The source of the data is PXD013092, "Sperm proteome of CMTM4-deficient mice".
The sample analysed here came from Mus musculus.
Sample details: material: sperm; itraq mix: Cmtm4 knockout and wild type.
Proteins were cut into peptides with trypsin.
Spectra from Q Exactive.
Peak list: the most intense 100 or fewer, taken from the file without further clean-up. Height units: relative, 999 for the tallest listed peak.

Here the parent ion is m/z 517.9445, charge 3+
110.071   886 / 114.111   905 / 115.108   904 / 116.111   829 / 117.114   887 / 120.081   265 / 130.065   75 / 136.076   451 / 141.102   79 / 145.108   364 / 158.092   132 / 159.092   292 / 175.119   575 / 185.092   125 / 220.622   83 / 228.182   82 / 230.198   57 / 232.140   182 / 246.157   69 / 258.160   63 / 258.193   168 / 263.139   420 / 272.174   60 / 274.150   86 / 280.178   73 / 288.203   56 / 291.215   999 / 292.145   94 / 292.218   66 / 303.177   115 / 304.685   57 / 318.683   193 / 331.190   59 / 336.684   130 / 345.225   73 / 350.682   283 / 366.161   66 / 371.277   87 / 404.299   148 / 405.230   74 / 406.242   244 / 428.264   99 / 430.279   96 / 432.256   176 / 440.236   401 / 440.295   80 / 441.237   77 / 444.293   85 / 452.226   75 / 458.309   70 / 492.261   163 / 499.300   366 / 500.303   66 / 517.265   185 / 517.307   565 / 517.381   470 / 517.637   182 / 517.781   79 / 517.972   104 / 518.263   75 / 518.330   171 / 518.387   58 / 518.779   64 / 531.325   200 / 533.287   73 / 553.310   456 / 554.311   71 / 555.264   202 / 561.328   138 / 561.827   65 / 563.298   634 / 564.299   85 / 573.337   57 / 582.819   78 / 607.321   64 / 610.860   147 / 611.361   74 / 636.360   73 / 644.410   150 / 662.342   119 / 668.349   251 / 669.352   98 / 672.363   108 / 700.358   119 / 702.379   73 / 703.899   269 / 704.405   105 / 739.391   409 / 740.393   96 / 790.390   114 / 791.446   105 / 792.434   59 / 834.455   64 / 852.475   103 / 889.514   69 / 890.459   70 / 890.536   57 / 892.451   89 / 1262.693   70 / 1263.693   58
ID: [iTRAQ4plex]-M[Oxidation]TVAHLWFDK[iTRAQ4plex] - 0.99
Source protein: Sodium/potassium-transporting ATPase subunit alpha-4 (Atp1a4, Q9WV27) | Protein positions: 396-405 | Taxon: Mus musculus | Order not fixed by the main ion series: T2-V3
Peak annotations: 291.215 (y_1) | 114.111 (reporter ion) | 115.108 (reporter ion) | 117.114 (reporter ion) | 110.071 (Imm-H) | 116.111 (reporter ion) | 563.298 (b_4) | 553.310 (y_3) | 739.391 (y_4) | 499.300 (b_4-CH4SO) | 145.108 (whole tag) | 159.092 (Imm-W) | 350.682 (b_5^2) | 120.081 (Imm-F) | 406.242 (y_2) | 492.261 (b_3) | 700.358 (b_5) | 672.363 (a_5) | 852.475 (y_5) | 428.264 (b_3-CH4SO) | 740.393 (y_4 M+1) | 292.145 (b_1) | 564.299 (b_4 M+1) | 636.360 (b_5-CH4SO) | 554.311 (y_3 M+1) | 292.218 (y_1 M+1) | 500.303 (b_4-CH4SO M+1)